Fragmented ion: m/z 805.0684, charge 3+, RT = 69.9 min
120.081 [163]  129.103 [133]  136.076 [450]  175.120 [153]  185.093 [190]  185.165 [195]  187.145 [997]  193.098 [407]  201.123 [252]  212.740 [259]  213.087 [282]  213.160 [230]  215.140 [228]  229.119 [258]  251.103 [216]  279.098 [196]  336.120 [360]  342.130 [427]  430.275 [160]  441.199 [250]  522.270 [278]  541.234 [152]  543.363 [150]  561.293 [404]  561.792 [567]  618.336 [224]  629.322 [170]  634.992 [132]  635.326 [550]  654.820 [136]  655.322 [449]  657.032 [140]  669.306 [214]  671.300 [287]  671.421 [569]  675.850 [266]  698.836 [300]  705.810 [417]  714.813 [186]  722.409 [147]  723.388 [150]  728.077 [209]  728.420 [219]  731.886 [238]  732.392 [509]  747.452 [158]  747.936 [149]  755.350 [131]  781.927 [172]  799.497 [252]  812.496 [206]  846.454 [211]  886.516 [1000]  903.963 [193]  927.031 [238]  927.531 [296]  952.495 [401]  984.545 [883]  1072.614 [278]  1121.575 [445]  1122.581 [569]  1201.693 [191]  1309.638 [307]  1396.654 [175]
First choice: YD[Carbamidomethyl]LAAHHSELM[Oxidation]SVSQGAIAALR
Posterior probability: 15%
Also possible: YDLAAH[Carbamidomethyl]HSELM[Oxidation]SVSQGAIAALR 10%; YDLAAHH[Carbamidomethyl]SELM[Oxidation]SVSQGAIAALR 10%
Neutral mass: 2412.183 Da
Identified fragments, assuming the first:
- imm. Y, 136.076
- y(1)+, 175.120
- b(2)+, 336.120
- y(4)+, 430.275
- y(5)+, 543.363
- b(11)++, 671.300
- y(7)+, 671.421
- b(12)-H2O++, 705.810
- b(12)++, 714.813
- b(13)-H2O++, 755.350
- y(9)+, 886.516
- y(11)+, 1072.614

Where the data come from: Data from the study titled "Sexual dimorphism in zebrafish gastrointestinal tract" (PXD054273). The sample material stems from Danio rerio. Sample conditions: material: gastrointestinal tract. The protein sample was treated with trypsin for digestion. MS/MS on Q Exactive HF, fragmentation by HCD.